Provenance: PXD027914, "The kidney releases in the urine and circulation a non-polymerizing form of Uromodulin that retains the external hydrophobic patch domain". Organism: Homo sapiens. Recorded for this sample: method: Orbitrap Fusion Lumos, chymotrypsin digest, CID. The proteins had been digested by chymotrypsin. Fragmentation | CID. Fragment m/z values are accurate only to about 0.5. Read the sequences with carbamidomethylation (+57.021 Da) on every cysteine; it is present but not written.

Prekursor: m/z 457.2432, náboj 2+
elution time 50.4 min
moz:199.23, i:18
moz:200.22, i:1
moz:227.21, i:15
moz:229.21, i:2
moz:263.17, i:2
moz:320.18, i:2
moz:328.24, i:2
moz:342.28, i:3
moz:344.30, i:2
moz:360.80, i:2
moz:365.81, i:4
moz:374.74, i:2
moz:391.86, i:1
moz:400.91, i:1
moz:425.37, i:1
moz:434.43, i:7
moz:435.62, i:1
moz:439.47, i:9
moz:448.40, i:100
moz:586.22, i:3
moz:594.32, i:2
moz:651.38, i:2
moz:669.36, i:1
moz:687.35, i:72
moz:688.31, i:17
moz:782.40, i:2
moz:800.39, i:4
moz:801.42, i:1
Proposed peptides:
1. LLTEHGPF	99%
Modifications: none | Monoisotopic mass: 912.4705 Da | Backbone bonds with an ion: 5 of 7 | Protein: Lysosomal protective protein (CTSA, P10619) | Residues: 94-101 | Organism: Homo sapiens | Neutral mass: 912.472 Da
Fragment assignments:
263.17 → y2+
320.18 → y3+
586.22 → y5+
687.35 → y6+
344.30 → y6++
800.39 → y7+
227.21 → b2+
594.32 → b5+
651.38 → b6+
365.81 → b7-H2O++
199.23 → a2+
448.40 → p-H2O++
688.31 → y6+ 13C
801.42 → y7+ 13C